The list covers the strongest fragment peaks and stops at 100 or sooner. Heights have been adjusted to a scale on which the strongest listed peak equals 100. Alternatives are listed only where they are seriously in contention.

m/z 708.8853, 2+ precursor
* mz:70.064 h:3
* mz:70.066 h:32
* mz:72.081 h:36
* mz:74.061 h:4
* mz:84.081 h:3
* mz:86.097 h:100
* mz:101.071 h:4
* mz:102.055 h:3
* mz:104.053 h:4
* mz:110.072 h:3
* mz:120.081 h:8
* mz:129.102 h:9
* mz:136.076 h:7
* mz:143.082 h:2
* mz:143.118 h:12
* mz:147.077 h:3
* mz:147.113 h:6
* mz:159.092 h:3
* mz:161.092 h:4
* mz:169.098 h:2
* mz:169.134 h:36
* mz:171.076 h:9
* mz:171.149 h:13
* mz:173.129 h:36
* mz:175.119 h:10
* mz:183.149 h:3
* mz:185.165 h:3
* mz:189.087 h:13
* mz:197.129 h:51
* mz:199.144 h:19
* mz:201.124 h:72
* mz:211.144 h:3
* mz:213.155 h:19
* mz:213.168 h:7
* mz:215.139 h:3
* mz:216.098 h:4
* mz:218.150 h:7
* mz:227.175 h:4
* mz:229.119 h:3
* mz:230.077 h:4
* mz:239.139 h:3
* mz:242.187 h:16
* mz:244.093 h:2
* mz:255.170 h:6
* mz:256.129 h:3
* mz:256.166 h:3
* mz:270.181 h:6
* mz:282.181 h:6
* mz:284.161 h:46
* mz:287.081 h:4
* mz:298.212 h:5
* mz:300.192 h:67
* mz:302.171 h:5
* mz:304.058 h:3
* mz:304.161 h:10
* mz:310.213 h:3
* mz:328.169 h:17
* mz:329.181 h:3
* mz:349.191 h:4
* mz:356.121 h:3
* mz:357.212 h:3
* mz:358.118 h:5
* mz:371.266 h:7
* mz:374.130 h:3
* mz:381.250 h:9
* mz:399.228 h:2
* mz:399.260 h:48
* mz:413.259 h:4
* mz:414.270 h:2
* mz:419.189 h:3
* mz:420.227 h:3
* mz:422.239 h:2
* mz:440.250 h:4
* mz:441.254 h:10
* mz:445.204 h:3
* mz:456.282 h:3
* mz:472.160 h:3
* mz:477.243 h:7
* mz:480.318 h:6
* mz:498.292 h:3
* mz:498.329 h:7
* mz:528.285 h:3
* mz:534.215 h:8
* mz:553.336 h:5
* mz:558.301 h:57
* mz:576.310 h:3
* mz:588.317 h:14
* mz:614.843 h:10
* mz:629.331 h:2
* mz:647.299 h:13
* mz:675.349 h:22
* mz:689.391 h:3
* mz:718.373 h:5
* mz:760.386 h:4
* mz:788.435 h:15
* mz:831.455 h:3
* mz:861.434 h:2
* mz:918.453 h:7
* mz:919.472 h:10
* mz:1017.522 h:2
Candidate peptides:
- STLPVMISPAAMAK 99%
Mods: none
Monoisotopic mass: 1415.7516 Da
Intensity explained: 57%
Organism: Cryptococcus neoformans
Order taken from the database: S1-T2, P9-A10
Assignments:
147.113,y1
218.150,y2
349.191,y3
420.227,y4
588.317,y6
675.349,y7
788.435,y8
919.472,y9
558.301,y11^2+
614.843,y12^2+
189.087,b2
302.171,b3
399.228,b4
498.292,b5
629.331,b6
129.102,y1-H2O
201.124,y2-NH3
171.076,b2-H2O
284.161,b3-H2O
161.092,a2
143.082,internal-AA
169.098,internal-PA
169.134,internal-PV-CO
183.149,internal-LP-CO
197.129,internal-PV
211.144,internal-LP
215.139,internal-TL
256.129,internal-SPA
310.213,internal-LPV
328.169,internal-PVM
441.254,internal-LPVM
528.285,internal-PVMIS
70.066,immonium P
72.081,immonium V
74.061,immonium T
84.081,immonium K-NH3
86.097,immonium L/I
104.053,immonium M
Likely interfering peptide: TVVVVGTILDDER, charge 2, m/z 708.39; its peaks: y1 175.119, b3 300.192, y2 304.161, b4 399.260, y3 419.189, b5 498.329, y4 534.215, y5 647.299, y6 760.386, y7 861.434, y8 918.453, y9 1017.522

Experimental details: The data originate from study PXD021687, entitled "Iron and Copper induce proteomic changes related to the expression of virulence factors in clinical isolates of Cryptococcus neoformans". Taxonomy: Cryptococcus neoformans VNI. Conditions of this sample: strain: clinical isolate 2807 (VNI); material: cytoplasmic protein extract of yeast cells; medium: minimal medium. Digestion was done with trypsin. Measurements were performed with Q Exactive HF as the instrument.